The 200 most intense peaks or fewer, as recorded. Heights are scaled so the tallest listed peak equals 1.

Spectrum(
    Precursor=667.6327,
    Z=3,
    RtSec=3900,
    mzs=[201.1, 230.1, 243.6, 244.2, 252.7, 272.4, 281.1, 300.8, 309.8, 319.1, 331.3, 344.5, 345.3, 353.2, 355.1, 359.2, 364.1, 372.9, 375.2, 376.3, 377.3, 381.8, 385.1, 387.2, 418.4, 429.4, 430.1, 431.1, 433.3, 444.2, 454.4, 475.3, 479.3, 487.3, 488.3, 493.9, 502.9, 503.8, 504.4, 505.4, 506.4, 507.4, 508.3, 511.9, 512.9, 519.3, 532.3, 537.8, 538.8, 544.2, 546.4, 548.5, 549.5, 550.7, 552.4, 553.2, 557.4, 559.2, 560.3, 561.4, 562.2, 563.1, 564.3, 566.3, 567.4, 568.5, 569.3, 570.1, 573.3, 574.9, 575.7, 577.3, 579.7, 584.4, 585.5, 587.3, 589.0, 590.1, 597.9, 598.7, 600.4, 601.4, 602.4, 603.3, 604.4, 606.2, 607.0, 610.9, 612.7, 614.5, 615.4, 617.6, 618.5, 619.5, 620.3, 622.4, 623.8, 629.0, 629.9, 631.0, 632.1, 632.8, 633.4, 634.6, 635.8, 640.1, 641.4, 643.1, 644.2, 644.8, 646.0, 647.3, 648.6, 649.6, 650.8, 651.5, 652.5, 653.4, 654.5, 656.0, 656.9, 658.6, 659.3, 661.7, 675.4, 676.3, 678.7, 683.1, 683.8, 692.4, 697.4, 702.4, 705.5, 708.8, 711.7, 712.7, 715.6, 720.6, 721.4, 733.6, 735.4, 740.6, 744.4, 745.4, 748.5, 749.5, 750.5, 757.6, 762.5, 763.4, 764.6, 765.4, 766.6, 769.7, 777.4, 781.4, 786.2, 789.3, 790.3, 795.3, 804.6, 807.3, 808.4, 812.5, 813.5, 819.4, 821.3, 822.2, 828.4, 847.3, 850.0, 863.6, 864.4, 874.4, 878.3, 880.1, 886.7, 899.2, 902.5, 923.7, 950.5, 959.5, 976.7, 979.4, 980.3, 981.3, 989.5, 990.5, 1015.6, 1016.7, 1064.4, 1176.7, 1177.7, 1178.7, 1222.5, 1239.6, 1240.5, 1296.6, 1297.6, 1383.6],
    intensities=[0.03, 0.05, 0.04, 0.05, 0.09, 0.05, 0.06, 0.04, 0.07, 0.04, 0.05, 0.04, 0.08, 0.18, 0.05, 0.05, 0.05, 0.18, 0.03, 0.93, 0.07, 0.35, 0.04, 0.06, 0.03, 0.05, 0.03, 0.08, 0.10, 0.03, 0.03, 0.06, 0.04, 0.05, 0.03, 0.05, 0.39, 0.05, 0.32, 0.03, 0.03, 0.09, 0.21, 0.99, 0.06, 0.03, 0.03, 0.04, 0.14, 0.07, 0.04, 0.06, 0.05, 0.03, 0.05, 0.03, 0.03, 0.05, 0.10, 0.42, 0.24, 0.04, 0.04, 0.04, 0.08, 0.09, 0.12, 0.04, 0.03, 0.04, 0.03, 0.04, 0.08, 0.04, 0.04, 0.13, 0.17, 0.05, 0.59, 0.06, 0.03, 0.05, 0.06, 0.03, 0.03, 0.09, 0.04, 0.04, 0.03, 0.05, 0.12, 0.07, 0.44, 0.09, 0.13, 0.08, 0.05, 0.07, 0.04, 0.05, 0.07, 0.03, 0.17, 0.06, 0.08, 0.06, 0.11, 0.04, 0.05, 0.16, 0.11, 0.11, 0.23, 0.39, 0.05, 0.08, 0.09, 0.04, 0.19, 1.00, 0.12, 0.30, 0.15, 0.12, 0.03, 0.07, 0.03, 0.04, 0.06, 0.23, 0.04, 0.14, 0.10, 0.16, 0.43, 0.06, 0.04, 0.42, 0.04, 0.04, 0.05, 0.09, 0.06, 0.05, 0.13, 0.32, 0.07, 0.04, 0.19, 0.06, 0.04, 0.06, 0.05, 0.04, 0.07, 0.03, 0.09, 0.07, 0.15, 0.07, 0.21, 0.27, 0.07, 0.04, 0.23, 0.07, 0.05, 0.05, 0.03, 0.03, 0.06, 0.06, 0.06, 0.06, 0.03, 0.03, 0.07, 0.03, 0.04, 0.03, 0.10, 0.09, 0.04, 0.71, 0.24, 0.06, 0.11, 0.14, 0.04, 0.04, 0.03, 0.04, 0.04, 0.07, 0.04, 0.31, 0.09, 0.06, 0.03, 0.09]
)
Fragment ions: 376.3 y(1) +K(+229.16), 504.4 y(2) +Q, 252.7 y(2)²⁺, 561.4 y(3) +G, 618.5 y(4) +G, 705.5 y(5) +S, 353.2 y(5)²⁺, 762.5 y(6) +G, 381.8 y(6)²⁺, 511.9 y(8)²⁺ +PY, 569.3 y(9)²⁺ +D, 597.9 y(10)²⁺ +G, 720.6 y(12)²⁺ +NM, 786.2 y(13)²⁺ +M, 431.1 b(6), 676.3 b(8) +MN, 807.3 b(9) +M, 864.4 b(10) +G, 979.4 b(11) +D, 538.8 b(12)²⁺ +P, 1239.6 b(13) +Y, 620.3 b(13)²⁺, 1383.6 b(15) +GS, 692.4 b(15)²⁺, 749.5 b(17)²⁺ +GG, 813.5 b(18)²⁺ +Q, 560.3 y(9)-H2O²⁺, 589.0 y(10)-H2O²⁺, 654.5 y(11)-H2O²⁺, 740.6 b(17)-H2O²⁺, 661.7 precursor-H2O³⁺, 377.3 y(1) M+1, 505.4 y(2) M+1, 619.5 y(4) M+1, 763.4 y(6) M+1, 808.4 b(9) M+1, 980.3 b(11) M+1, 1240.5 b(13) M+1
Interpretation: MGGGGAMNMGDPYGSGGQK(+229.16) (very strong)
Modified residues: a TMT 6/10/11-plex tag on K19 | Formula: C78[13C]4H130N23[15N]O28S3 | Theoretical neutral mass: 1999.8753 Da | Intensity explained: 43% | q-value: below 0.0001 | From protein: Splicing factor, proline- and glutamine-rich (SFPQ, P23246) | Position in protein: 612-630 | Protein's organism: Homo sapiens | Precursor neutral mass: 1999.876 Da

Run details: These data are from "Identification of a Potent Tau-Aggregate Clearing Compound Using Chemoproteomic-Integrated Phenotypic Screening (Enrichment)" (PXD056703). Species of origin: Homo sapiens. The protease here was trypsin. The instrument was Orbitrap Fusion Lumos, and the fragmentation method was CID. Fragment masses are of low resolution, good to about 0.5 m/z.